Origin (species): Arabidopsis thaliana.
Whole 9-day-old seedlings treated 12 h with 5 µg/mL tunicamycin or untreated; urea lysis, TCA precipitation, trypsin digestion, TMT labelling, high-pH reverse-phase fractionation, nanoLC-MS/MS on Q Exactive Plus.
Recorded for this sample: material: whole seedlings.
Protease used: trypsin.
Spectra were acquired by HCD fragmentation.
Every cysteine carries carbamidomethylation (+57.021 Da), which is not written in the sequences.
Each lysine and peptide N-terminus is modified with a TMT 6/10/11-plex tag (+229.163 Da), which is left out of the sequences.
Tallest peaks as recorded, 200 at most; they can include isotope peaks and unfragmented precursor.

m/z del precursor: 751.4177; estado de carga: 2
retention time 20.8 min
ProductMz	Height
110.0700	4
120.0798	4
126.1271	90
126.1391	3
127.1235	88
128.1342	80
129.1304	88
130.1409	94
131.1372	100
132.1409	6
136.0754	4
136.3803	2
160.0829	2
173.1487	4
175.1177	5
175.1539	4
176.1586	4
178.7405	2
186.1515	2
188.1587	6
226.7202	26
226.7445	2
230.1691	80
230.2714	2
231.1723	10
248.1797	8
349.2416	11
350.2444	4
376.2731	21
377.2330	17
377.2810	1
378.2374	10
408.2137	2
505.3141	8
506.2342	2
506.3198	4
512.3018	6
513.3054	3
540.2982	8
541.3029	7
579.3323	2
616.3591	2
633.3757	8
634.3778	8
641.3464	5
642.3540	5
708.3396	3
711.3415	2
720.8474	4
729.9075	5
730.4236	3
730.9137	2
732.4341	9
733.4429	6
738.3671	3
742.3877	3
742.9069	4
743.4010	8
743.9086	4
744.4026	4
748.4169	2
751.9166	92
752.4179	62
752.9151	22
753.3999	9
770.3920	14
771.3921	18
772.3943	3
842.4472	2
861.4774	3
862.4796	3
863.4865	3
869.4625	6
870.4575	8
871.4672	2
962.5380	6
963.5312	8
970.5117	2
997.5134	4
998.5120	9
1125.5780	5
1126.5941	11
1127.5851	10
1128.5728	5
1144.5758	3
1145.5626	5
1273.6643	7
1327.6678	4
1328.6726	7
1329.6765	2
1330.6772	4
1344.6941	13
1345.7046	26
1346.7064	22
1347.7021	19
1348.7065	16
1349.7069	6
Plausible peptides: {"FYTEVQEK": 0.99}
Mods: only the fixed ones; Monoisotopic mass: 1500.8230 Da; Precursor error: -1.4 ppm; Explained intensity: 62%; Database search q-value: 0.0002; Precursor neutral mass: 1500.821 Da
Marked peaks: 376.2731 (y1); 505.3141 (y2); 633.3757 (y3); 732.4341 (y4); 861.4774 (y5); 962.5380 (y6); 1125.5780 (y7); 377.2330 (b1); 540.2982 (b2); 641.3464 (b3); 770.3920 (b4); 869.4625 (b5); 997.5134 (b6); 1126.5941 (b7); 616.3591 (y3-NH3); 349.2416 (a1); 512.3018 (a2); 742.3877 (prec-H2O++); 742.9069 (prec-NH3++); 120.0798 (Imm-F); 136.0754 (Imm-Y); 230.1691 (tag ion); 126.1271 (reporter ion); 127.1235 (reporter ion); 128.1342 (reporter ion); 129.1304 (reporter ion); 130.1409 (reporter ion); 131.1372 (reporter ion); 132.1409 (reporter ion iso1); 231.1723 (tag ion iso1); 350.2444 (a1 iso1); 377.2810 (y1 iso1); 378.2374 (b1 iso1); 506.3198 (y2 iso1); 513.3054 (a2 iso1); 733.4429 (y4 iso1); 862.4796 (y5 iso1); 863.4865 (y5 iso2); 1127.5851 (b7 iso1); 1128.5728 (b7 iso2)